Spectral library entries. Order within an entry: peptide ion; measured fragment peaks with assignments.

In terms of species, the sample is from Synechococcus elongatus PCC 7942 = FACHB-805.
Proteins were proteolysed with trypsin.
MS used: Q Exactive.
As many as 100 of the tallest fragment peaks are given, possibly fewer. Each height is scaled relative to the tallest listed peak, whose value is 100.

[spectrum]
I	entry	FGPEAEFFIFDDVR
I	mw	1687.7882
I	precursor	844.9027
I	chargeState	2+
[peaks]
(102.055, 4) imm. E
(115.087, 6)
(120.081, 32) imm. F
(127.087, 8) int GP-CO
(142.097, 2)
(155.081, 18) int GP
(158.092, 5) y1-NH3
(173.092, 3) int EA-CO
(175.119, 21) y1
(177.102, 3) a2
(199.108, 29) int PE-CO
(201.087, 12) int EA
(205.097, 4) b2
(227.102, 42) int PE
(229.134, 3)
(231.112, 3)
(233.165, 2) int FI-CO
(244.128, 6)
(256.129, 5)
(257.161, 4) y2-NH3
(261.159, 2) int FI
(266.113, 2) int GPE-H2O
(267.149, 3) int FF-CO
(274.187, 100) y2
(277.118, 4) int EF
(284.124, 20) int GPE
(295.144, 5) int FF
(298.140, 30) int PEA
(302.149, 4) b3
(327.166, 3)
(348.155, 4) int AEF
(355.161, 7) int GPEA
(378.129, 5) int FDD
(385.187, 5)
(389.214, 17) y3
(399.187, 4)
(403.197, 5) a4
(408.228, 2) int FFI
(413.181, 4) b4-H2O
(424.186, 2) int EFF
(427.182, 10) int PEAE
(431.191, 4) b4
(447.646, 2)
(457.207, 5)
(474.233, 3)
(484.201, 3)
(504.240, 4) y4
(546.254, 3)
(574.249, 4) int PEAEF
(631.270, 4) b6
(634.282, 4) y5-NH3
(651.309, 19) y5
(764.393, 20) y6
(911.461, 29) y7
(1058.530, 37) y8
(1169.553, 3) y9-H2O
(1187.572, 29) y9
(1258.609, 29) y10
(1387.649, 9) y11
Probability correct: 99%

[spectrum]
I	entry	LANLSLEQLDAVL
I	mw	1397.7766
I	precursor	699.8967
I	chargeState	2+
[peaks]
(101.071, 43) imm. Q
(102.055, 17) imm. E
(120.081, 100)
(129.066, 18)
(130.050, 19)
(132.102, 41) y1
(136.076, 17)
(143.118, 20)
(157.133, 21) a2
(173.128, 11)
(185.128, 30) b2
(185.165, 18)
(186.087, 19)
(187.071, 21)
(197.128, 11)
(201.123, 16)
(215.139, 18)
(229.118, 36)
(231.170, 27) y2
(240.098, 18)
(242.150, 10)
(258.108, 19)
(276.134, 22)
(277.118, 17)
(299.171, 64) b3
(300.155, 21) int LDA
(357.176, 24) int QLD
(367.233, 23)
(384.261, 10) a4
(412.254, 25) b4
(447.629, 18)
(481.276, 24) b5-H2O
(594.359, 21) b6-H2O
(741.413, 18) b7
(852.442, 18) b8-NH3
(869.467, 23) b8
Probability correct: 99%

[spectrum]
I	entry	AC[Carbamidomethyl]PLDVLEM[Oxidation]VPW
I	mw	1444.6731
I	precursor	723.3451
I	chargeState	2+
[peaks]
(102.055, 1) imm. E
(115.087, 5)
(125.071, 1)
(133.043, 2) imm. C(cam)
(159.092, 1) imm. W
(183.149, 6) int PL-CO
(188.070, 9)
(196.061, 1)
(197.129, 1) int VP
(198.022, 1)
(201.123, 1)
(204.080, 5) a2
(205.097, 16) y1
(211.144, 3) int PL
(215.048, 7)
(215.103, 2) int DV
(219.116, 2) int M[Oxidation]V-CO
(232.075, 10) b2
(243.134, 2) int LE
(247.111, 2) int M[Oxidation]V
(256.144, 3)
(259.075, 3) int EM[Oxidation]-H2O
(277.085, 6) int EM[Oxidation]
(284.139, 1) y2-H2O
(302.150, 100) y2
(326.171, 25) int PLD
(328.187, 2) int LDV
(343.198, 1)
(358.143, 2) int EM[Oxidation]V-H2O
(371.175, 4) int C[Carbamidomethyl]PL
(372.158, 2) int LEM[Oxidation]-H2O
(376.154, 2) int EM[Oxidation]V
(390.169, 7) int LEM[Oxidation]
(397.244, 6)
(401.218, 3) y3
(425.239, 12) int PLDV
(461.242, 1)
(486.201, 4) int C[Carbamidomethyl]PLD
(489.238, 3) int VLEM[Oxidation]
(510.328, 2)
(538.324, 4) int PLDVL
(539.228, 2) b5-H2O
(557.237, 1) b5
(585.269, 2)
(604.263, 2)
(611.285, 1)
(628.312, 1) a6
(656.307, 5) b6
(667.366, 5) int PLDVLE
(750.406, 2)
(769.390, 2) b7
(814.399, 4)
(898.432, 1) b8
(913.465, 1)
(1045.464, 1) b9
Probability correct: 99%

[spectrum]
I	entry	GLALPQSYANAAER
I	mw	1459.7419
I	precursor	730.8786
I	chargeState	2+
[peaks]
(101.071, 9) imm. Q
(102.055, 2) imm. E
(110.071, 4)
(112.087, 2) imm. R-NH3
(115.087, 11)
(120.081, 5)
(129.066, 2)
(129.102, 3)
(136.076, 11) imm. Y
(143.118, 32) a2
(147.076, 1)
(155.081, 2)
(156.077, 3)
(157.133, 8) int LA-CO
(158.092, 2) y1-NH3
(159.091, 3)
(169.133, 3)
(171.076, 2)
(171.113, 88) b2
(175.119, 15) y1
(183.149, 2)
(185.128, 6) int LA
(186.087, 2) int AN
(186.123, 2)
(187.071, 2)
(197.128, 17)
(198.124, 7) int PQ-CO
(199.180, 4)
(200.103, 1)
(201.123, 3)
(203.103, 1)
(210.025, 1)
(211.180, 2)
(212.103, 2)
(214.154, 1) a3
(216.098, 2) int QS
(226.118, 22) int PQ
(227.102, 2)
(230.077, 1)
(239.175, 2)
(242.150, 100) b3
(243.134, 3)
(244.093, 1)
(244.129, 2)
(257.124, 2) int ANA
(258.145, 2)
(268.165, 2)
(270.108, 2)
(287.135, 2) y2-NH3
(301.186, 3)
(304.161, 2) y2
(310.212, 4)
(313.150, 8) int PQS
(327.238, 5)
(339.203, 3) int LPQ
(342.201, 2)
(358.136, 7)
(375.199, 3) y3
(446.236, 4) y4
(458.202, 2)
(496.233, 2) y9-H2O++
(536.244, 2)
(543.252, 2) y5-NH3
(544.760, 3) y10-H2O++
(545.251, 6) y10-NH3++
(547.251, 2) int PQSYA
(553.764, 12) y10++
(560.277, 5) y5
(631.315, 10) y6
(794.377, 10) y7
(881.410, 31) y8
(897.502, 2)
(992.442, 6) y9-NH3
(1009.469, 12) y9
(1089.498, 5) y10-NH3
(1106.521, 97) y10
(1219.605, 2) y11
Probability correct: 99%